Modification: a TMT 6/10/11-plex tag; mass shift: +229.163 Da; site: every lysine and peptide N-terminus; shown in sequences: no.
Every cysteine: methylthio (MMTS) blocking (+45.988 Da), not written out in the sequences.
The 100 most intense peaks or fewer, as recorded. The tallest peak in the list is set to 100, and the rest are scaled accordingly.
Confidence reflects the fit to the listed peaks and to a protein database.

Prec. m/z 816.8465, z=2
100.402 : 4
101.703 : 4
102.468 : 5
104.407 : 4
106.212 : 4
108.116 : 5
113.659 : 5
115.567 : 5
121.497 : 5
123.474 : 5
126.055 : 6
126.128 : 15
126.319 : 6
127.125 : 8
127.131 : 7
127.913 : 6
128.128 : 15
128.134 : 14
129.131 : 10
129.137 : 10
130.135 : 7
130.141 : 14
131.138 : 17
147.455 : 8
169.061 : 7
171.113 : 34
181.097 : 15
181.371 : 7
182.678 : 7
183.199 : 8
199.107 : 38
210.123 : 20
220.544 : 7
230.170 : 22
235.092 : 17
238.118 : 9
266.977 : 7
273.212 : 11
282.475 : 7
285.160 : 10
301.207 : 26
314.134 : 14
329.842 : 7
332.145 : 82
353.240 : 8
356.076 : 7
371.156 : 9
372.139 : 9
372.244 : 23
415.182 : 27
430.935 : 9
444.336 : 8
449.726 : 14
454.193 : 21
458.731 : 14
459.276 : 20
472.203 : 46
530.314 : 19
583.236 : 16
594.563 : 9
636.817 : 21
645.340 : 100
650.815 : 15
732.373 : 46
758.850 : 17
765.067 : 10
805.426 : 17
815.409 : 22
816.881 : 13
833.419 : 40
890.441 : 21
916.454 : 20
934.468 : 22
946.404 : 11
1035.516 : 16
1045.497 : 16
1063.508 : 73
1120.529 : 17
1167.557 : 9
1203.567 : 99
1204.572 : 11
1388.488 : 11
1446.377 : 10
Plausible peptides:
#1 AASADSTTEGT(ph)PTD | 0.99
Modifications: phosphorylation on T11
Bond coverage: 12 of 13
Protein: Core histone macro-H2A.1 (Macroh2a1, Q9QZQ8)
Position in protein: 168-181
Species: Mus musculus
Neutral mass: 1631.678 Da
Specificity: one end was not made by the enzyme
Annotation: 235.09 = y2 | 332.15 = y3 | 301.21 = b1 | 372.24 = b2 | 459.28 = b3 | 530.31 = b4 | 645.34 = b5 | 732.37 = b6 | 833.42 = b7 | 934.47 = b8 | 1063.51 = b9 | 1120.53 = b10 | 314.13 = y3-H2O | 415.18 = y4-H3PO4 | 472.20 = y5-H3PO4 | 916.45 = b8-H2O | 1045.50 = b9-H2O | 1203.57 = b11-H3PO4 | 273.21 = a1 | 805.43 = a7 | 1035.52 = a9 | 171.11 = internal PT-CO | 181.10 = internal PT-H2O | 199.11 = internal PT | 230.17 = cleaved tag | 126.13 = reporter ion | 127.13 = reporter ion | 127.13 = reporter ion | 128.13 = reporter ion | 128.13 = reporter ion | 129.13 = reporter ion | 129.14 = reporter ion | 130.14 = reporter ion | 130.14 = reporter ion | 131.14 = reporter ion | 1204.57 = b11-H3PO4 isotope

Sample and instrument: This one is from Mus musculus. Recorded for this sample: strain: C57BL/6J; material: quadriceps muscle; extract: TiO2 phosphopeptide enrichment (acetyl-lysine flow-through); sex: male; mixed groups: young, aged, aged + Corylin, pooled reference. The enzyme used for digestion was trypsin. Instrument | Orbitrap Fusion Lumos.